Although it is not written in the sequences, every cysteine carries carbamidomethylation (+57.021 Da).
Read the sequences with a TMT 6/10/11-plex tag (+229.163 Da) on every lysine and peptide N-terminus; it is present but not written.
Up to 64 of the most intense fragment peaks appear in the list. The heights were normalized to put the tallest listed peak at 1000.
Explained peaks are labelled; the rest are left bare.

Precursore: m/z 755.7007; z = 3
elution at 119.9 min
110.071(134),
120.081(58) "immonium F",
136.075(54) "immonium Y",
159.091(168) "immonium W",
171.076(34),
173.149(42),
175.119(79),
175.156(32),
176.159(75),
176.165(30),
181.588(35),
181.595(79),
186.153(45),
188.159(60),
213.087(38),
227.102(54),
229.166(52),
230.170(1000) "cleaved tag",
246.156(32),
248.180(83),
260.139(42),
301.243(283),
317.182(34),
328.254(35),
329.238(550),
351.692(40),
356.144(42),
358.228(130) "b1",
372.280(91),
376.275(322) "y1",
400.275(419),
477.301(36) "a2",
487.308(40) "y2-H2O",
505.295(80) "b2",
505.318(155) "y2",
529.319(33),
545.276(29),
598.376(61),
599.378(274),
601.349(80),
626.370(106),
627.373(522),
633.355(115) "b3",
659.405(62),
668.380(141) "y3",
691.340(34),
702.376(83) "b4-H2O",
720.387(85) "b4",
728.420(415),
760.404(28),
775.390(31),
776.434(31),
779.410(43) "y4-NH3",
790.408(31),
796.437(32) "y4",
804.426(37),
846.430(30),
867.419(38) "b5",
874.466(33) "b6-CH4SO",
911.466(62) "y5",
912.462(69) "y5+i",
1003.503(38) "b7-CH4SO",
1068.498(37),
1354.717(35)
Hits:
1. QFQSM[Oxidation]AETWDQYEK	almost certain, 99%
Modified residues: oxidation on M5
Calculated monoisotopic mass: 2264.0825 Da
Bond coverage: 10 of 13
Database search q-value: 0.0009

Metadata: The origin of the sample is Sus scrofa domesticus. The proteins were cleaved with trypsin. Instrument: Orbitrap Fusion Lumos, HCD.